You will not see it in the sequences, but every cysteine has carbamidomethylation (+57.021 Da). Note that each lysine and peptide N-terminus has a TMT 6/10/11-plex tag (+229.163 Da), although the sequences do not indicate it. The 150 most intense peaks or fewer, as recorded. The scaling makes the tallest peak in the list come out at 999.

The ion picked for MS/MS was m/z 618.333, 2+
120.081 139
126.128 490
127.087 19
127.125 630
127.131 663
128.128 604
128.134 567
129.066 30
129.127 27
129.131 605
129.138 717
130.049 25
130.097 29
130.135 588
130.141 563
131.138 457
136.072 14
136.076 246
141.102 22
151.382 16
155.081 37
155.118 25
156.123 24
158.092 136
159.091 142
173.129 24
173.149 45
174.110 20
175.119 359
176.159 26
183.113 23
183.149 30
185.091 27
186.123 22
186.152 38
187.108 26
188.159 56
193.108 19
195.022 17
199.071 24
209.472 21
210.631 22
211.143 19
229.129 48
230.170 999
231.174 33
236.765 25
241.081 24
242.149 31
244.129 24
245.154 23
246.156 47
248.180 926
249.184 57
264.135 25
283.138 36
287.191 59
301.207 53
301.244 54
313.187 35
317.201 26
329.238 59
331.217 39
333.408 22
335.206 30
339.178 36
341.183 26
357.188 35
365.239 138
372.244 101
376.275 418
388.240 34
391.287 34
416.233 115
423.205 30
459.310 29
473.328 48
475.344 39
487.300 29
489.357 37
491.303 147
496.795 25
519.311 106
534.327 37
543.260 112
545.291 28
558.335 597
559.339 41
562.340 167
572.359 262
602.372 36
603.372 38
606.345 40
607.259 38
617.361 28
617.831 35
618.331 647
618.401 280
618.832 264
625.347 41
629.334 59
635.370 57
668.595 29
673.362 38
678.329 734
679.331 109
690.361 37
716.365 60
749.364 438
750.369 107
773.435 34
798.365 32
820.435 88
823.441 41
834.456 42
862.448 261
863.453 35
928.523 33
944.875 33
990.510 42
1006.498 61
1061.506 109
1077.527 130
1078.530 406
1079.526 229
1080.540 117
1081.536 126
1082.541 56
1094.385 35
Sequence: GEFDALQAR
Chance of being right: 99%
Modifications: only the fixed ones; Chemical formula: C51[13C]4H87N14[15N]O17; Theoretical neutral mass: 1234.6509 Da; Explained intensity: 64%; Bonds covered: 8 of 8; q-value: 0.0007; Observed mass: 1234.651 Da; Order taken from the database: none
Marked peaks: tag ion (230.170); b4 (678.329); reporter (129.138); reporter (127.131); p++ (618.331); reporter (127.125); reporter (129.131); reporter (128.128); y5 (558.335); reporter (130.135); reporter (128.134); reporter (130.141); reporter (126.128); reporter (131.138); b5 (749.364); y1 (175.119); p++ 13C (618.832); b6 (862.448); immonium F (120.081); y1-NH3 (158.092); b2 (416.233); b4 13C (679.331); b5 13C (750.369); y7 (820.435); b1 (287.191); y2-NH3 (229.129); y2 (246.156); b7 (990.510); a6 (834.456); y5 13C (559.339); y6 (673.362); y3-NH3 (357.188); internal ALQ (313.187); b6 13C (863.453); a2 (388.240); tag ion 13C (231.174); y4 (487.300); b3-H2O (545.291); reporter (129.127)

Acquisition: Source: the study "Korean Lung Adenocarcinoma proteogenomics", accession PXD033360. The sample was taken from Homo sapiens. Conditions of this sample: material: lung tissue; clinical group: never-smoker lung adenocarcinoma without EGFR or ALK alteration; extract: tryptic peptides, high-pH reversed-phase fraction, global proteome; fraction: 2. Peptides were generated by digestion with trypsin. The spectra come from Q Exactive, and fragmentation was by HCD.